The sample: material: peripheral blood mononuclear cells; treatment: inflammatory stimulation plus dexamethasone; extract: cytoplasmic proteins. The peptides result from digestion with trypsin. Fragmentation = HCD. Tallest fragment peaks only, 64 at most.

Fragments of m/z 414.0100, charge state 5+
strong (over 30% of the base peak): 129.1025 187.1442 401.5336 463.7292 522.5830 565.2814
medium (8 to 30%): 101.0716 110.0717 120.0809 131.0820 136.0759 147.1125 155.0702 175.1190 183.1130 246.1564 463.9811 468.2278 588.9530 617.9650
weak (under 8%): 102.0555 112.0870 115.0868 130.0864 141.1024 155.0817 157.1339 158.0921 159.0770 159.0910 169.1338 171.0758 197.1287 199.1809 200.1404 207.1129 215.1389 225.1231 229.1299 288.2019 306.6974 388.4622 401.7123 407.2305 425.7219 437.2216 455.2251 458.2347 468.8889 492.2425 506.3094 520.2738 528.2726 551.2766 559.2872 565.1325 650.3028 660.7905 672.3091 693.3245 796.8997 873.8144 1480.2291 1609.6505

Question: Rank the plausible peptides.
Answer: TISAKYAEERDRAEAEAR, confident, 99%

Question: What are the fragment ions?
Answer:
Imm-E: 102.0555
Imm-R-NH3: 112.0870
int. SA-CO: 131.0820
Imm-Y: 136.0759
y1-NH3+: 158.0921
int. SA: 159.0770
y1+: 175.1190
a2+: 187.1442
b2-H2O+: 197.1287
int. AK: 200.1404
b2+: 215.1389
y2-NH3+: 229.1299
y2+: 246.1564
y10+++: 401.5336
y7++: 401.7123
y12+++: 468.2278
int. KYAE: 492.2425
y13+++: 522.5830
y9-H2O++: 528.2726
y14+++: 565.2814
y16+++: 617.9650
y12-NH3++: 693.3245

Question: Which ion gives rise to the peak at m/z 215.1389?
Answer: The m/z 215.1389 peak is b2+, meaning the first 2 residues (TI), charge 1+.